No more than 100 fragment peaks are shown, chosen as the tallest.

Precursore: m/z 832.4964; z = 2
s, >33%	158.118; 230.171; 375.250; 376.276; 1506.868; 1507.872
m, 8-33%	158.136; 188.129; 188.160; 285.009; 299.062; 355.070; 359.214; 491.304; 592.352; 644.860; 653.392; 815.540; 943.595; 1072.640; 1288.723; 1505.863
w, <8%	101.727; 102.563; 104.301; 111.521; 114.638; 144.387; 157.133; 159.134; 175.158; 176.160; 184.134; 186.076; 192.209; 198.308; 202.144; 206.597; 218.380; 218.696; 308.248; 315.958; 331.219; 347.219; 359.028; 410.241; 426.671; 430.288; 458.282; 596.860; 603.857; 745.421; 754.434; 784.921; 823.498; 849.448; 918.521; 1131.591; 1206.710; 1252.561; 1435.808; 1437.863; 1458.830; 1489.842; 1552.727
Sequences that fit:
1. (tmt)-EVK(tmt)QETDK(tmt) (confidence 0.99)
Modifications: a TMT 6/10/11-plex tag on the N-terminus, a TMT 6/10/11-plex tag on K3 and a TMT 6/10/11-plex tag on K8 | Theoretical neutral mass: 1662.9761 Da | Matched intensity: 47% | Cleavages seen: 7 of 7 | From protein: Titin (Ttn, A2ASS6) | Precursor neutral mass: 1662.978 Da
Fragment ions:
376.276: y1
491.304: y2
592.352: y3
849.448: y5
1206.710: y6
603.857: y6^2
653.392: y7^2
359.214: b1
458.282: b2
815.540: b3
943.595: b4
1072.640: b5
1288.723: b7
644.860: b7^2
331.219: a1
430.288: a2
823.498: parent-H2O^2
230.171: tag ion

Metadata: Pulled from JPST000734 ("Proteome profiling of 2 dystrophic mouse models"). The biological source of the sample is Mus musculus. Experimental condition: strain: C57BL/6 background; material: tibialis anterior muscle; health: mixed: healthy and Duchenne muscular dystrophy models; time: 80 weeks of age; multiplexed genotypes: wild type, mdx, mdx52 (3 mice each); fraction: IEF fraction 61. Proteins were proteolysed with trypsin. Recorded with HCD fragmentation (instrument: Q Exactive).